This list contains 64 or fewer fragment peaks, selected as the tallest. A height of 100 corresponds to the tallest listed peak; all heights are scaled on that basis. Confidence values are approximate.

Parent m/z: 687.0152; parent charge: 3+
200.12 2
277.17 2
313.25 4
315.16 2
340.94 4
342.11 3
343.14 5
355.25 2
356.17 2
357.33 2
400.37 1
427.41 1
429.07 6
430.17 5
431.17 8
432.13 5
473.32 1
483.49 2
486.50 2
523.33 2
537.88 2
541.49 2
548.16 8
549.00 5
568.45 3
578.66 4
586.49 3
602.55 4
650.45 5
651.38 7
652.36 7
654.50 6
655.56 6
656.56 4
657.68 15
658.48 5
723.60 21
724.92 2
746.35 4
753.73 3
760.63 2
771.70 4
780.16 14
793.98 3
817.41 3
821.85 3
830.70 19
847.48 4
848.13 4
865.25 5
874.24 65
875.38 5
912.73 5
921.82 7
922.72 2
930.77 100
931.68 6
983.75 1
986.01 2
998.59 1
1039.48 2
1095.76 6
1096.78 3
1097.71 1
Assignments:
  746.35 y5+
  817.41 y6+
  537.88 y8++
  602.55 y9++
  723.60 y11++
  780.16 y12++
  830.70 y13++
  874.24 y14++
  930.77 y15++
  313.25 b3+
  343.14 y2-H2O+
  548.16 y13-H2O+++
Proposed peptide: AQLSTILEEEKAQQEE(cam)R
Probability correct: 45%
Next best: AQLSTILEEEKAQQE(cam)ER [30%]
Positional isomers that this scan does not fully resolve.

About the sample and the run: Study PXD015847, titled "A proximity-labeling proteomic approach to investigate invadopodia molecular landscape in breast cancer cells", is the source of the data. The sample analysed here came from Homo sapiens. The sample: strain: MDA-MB-231; material: cells; extract: avidin pulldown of biotinylated proteins. Digestion was done with trypsin. Measured on LTQ Orbitrap Velos. Fragment masses are of low resolution, good to about 0.5 m/z.